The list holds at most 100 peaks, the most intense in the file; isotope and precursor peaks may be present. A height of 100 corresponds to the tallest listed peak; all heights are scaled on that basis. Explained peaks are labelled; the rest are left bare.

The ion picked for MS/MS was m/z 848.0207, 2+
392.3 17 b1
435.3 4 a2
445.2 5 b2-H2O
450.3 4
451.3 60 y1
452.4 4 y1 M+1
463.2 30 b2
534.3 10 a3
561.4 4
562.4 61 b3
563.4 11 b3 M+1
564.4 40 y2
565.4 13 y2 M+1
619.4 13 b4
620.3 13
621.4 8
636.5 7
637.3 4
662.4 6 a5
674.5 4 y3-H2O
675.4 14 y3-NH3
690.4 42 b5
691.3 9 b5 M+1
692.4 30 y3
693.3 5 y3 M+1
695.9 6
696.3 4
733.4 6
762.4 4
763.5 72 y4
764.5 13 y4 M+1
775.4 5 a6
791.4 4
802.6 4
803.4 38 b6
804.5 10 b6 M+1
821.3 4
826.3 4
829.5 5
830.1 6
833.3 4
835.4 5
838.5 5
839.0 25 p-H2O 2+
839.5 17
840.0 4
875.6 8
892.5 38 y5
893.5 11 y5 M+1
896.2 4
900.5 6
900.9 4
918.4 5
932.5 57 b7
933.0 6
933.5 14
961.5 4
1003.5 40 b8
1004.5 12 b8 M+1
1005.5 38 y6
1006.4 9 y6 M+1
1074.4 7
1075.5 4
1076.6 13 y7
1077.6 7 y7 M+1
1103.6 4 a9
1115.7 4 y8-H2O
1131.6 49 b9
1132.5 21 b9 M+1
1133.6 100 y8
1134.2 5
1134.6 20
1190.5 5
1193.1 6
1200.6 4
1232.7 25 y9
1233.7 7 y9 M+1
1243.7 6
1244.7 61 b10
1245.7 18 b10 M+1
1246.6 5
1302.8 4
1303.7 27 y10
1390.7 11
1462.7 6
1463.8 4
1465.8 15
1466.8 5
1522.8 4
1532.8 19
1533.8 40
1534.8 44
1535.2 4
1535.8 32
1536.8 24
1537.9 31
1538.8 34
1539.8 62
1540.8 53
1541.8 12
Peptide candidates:
* [+304.2071]-SAVGALEAQLK[+304.2071] - almost certain, 99%
Calculated mass: 1694.0224 Da; Cleavage: one end was not made by the enzyme

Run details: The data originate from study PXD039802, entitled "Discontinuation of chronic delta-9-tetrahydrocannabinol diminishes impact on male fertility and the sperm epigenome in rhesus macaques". Source species: Macaca mulatta. Sample conditions: run type: fraction series; material: seminal fluid; mixed conditions: pre-THC, moderate THC, heavy THC and post-discontinuation samples plus pooled reference. Proteins were subjected to digestion with trypsin. Acquisition was done on Orbitrap Fusion. Fragment m/z values are accurate only to about 0.5.